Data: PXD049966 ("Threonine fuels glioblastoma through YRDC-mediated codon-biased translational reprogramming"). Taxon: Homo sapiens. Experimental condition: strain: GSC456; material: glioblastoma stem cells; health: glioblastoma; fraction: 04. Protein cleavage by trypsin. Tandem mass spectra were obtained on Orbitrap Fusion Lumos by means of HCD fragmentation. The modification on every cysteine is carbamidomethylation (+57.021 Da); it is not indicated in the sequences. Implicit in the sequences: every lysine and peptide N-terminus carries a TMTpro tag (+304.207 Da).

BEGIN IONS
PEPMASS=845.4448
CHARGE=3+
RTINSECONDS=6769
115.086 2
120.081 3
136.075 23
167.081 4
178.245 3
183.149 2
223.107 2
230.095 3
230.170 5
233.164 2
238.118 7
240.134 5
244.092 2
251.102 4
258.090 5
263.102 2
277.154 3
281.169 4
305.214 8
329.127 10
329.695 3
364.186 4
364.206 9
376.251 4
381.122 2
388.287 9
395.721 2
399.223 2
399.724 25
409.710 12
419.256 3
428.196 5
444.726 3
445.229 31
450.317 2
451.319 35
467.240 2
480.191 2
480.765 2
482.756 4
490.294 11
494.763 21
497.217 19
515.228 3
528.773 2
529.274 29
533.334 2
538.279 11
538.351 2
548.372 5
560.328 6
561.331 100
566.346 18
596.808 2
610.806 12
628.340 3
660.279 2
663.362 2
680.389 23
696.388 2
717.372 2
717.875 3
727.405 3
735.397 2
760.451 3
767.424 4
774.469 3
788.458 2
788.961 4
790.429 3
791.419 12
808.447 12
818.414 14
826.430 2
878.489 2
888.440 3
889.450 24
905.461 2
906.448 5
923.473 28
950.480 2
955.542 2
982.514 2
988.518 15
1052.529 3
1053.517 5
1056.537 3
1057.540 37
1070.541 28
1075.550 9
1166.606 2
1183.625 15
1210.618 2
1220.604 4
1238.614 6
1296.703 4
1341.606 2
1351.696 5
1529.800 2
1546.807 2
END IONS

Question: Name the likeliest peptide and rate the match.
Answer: {"NAAPCAVSYLLFDQNDK": "confident"}

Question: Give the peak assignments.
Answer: imm(F) 120.081, imm(Y) 136.075, internal SY-CO 223.107, internal PC-CO 230.095, internal AAP 240.134, internal DQ 244.092, internal SY 251.102, internal PC 258.090, internal FD 263.102, internal YL 277.154, whole tag 305.214, internal APC 329.127, internal SYL 364.186, y4-H2O 2+ 395.721, b1 419.256, internal PCAV 428.196, y1 451.319, b2 490.294, internal PCAVS 515.228, a3 533.334, b3 561.331, y2 566.346, y3-NH3 663.362, y3 680.389, y4-H2O 790.429, y4-NH3 791.419, y4 808.447, b5 818.414, b6 889.450, y5-H2O 905.461, y5-NH3 906.448, y5 923.473, b7 988.518, y6-H2O 1052.529, y6-NH3 1053.517, b8-H2O 1057.540, y6 1070.541, b8 1075.550, y7-NH3 1166.606, y7 1183.625, a9 1210.618, b9-H2O 1220.604, b9 1238.614, y8 1296.703, b10 1351.696, y10 1546.807
Looks chimeric with: DLYANTVLSGGTTM[+15.9949]YPGIADR/3 at m/z 845.76, with y6 628.340, b3 696.388, b4 767.424, b6 982.514, y13 1341.606